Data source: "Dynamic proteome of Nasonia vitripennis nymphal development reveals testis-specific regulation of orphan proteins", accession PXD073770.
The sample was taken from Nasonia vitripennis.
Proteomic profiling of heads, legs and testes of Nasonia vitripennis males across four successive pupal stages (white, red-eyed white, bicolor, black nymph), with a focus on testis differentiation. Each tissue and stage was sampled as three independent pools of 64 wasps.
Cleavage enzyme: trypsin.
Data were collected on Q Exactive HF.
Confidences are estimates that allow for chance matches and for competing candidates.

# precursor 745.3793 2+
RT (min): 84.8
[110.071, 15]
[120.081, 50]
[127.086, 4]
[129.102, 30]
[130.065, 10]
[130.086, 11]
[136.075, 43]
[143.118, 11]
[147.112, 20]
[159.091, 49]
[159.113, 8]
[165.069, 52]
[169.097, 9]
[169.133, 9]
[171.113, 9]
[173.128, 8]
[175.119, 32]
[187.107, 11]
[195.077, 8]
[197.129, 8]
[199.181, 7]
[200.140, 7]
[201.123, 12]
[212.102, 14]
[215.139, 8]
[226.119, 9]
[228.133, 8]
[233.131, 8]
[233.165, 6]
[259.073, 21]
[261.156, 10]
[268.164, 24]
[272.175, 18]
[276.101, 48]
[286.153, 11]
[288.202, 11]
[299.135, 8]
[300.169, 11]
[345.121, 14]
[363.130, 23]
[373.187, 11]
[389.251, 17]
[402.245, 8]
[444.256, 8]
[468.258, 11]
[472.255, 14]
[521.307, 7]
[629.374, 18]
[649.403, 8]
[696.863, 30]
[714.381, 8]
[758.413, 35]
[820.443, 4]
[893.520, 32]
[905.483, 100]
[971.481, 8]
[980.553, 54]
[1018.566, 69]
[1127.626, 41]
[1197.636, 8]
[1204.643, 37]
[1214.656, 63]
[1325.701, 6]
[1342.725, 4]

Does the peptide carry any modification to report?
Yes, the peptide is modified: oxidation on M1.

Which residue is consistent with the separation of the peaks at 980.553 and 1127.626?
Gap of 147.073 observed, consistent with residue mass 147.068 for phenylalanine (F).

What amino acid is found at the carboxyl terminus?
R = arginine.

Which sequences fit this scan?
{"M(ox)QSFSFPFITLR": "99%"}

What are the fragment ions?
175.119 (y1+ +R); 288.202 (y2+ +L); 389.251 (y3+ +T); 649.403 (y5+ +FI); 893.520 (y7+ +FP); 980.553 (y8+ +S); 1127.626 (y9+ +F); 1214.656 (y10+ +S); 1342.725 (y11+ +Q); 276.101 (b2+ +M(ox)Q); 363.130 (b3+ +S); 1197.636 (y10-NH3+); 1325.701 (y11-NH3+); 212.102 (b2-CH4SO+); 259.073 (b2-NH3+); 299.135 (b3-CH4SO+); 345.121 (b3-H2O+); 120.081 (F immonium)